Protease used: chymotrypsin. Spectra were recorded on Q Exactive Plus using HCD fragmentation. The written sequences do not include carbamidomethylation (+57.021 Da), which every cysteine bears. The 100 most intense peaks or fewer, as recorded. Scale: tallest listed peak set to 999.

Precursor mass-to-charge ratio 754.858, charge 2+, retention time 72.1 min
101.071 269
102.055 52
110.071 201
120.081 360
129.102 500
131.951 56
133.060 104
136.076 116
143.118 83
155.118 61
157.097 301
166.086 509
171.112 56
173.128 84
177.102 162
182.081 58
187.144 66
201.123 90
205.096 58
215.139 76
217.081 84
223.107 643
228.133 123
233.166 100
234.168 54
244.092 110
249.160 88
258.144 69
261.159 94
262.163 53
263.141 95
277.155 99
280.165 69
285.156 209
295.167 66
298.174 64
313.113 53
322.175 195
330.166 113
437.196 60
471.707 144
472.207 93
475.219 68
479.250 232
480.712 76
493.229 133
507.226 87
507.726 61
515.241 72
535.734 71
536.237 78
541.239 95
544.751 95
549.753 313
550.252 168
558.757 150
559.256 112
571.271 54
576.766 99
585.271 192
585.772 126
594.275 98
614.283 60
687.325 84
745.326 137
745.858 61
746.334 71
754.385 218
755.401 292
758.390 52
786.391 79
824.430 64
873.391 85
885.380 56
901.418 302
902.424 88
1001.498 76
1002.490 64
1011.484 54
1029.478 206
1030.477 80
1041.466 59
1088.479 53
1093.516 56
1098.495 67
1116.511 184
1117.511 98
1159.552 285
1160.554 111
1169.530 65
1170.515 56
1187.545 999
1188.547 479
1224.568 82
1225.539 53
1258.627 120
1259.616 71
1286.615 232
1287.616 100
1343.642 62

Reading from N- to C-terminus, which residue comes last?
It is phenylalanine (F).

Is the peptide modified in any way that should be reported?
None.

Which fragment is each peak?
166.086 -> y1 +F; 223.107 -> y2 +G; 322.175 -> y3 +V; 1093.516 -> y10; 1224.568 -> y11 +M; 157.097 -> b2 +GV; 285.156 -> b3 +Q; 687.325 -> b6 +MDR; 786.391 -> b7 +V; 901.418 -> b8 +D; 1029.478 -> b9 +Q; 515.241 -> b9 2+; 1116.511 -> b10 +S; 558.757 -> b10 2+; 1187.545 -> b11 +A; 594.275 -> b11 2+; 1286.615 -> b12 +V; 1343.642 -> b13 +G; 205.096 -> y2-H2O; 1098.495 -> b10-H2O; 549.753 -> b10-H2O 2+; 1169.530 -> b11-H2O; 1170.515 -> b11-NH3; 585.271 -> b11-H2O 2+; 129.102 -> a2; 1159.552 -> a11; 1258.627 -> a12; 745.858 -> precursor-H2O 2+; 143.118 -> internal-AV-CO; 171.112 -> internal-AV; 228.133 -> internal-VQ; 244.092 -> internal-DQ; 258.144 -> internal-SAV; 101.071 -> imm Q; 120.081 -> imm F; 550.252 -> b10-H2O 2+ iso1; 559.256 -> b10 2+ iso1; 585.772 -> b11-H2O 2+ iso1; 902.424 -> b8 iso1; 1030.477 -> b9 iso1; 1117.511 -> b10 iso1; 1160.554 -> a11 iso1; 1188.547 -> b11 iso1; 1287.616 -> b12 iso1

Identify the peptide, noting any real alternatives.
GVQMDRVDQSAVGF
Probability: 0.99

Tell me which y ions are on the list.
y1, y2, y3, y10 and y11.

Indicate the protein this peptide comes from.
Src substrate cortactin (CTTN, Q14247), residues 126 to 139.

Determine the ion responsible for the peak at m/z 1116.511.
The annotation at m/z 1116.511 is b10, which stands for the first 10 residues (GVQMDRVDQS), charge 1+.

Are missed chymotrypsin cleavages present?
No, none.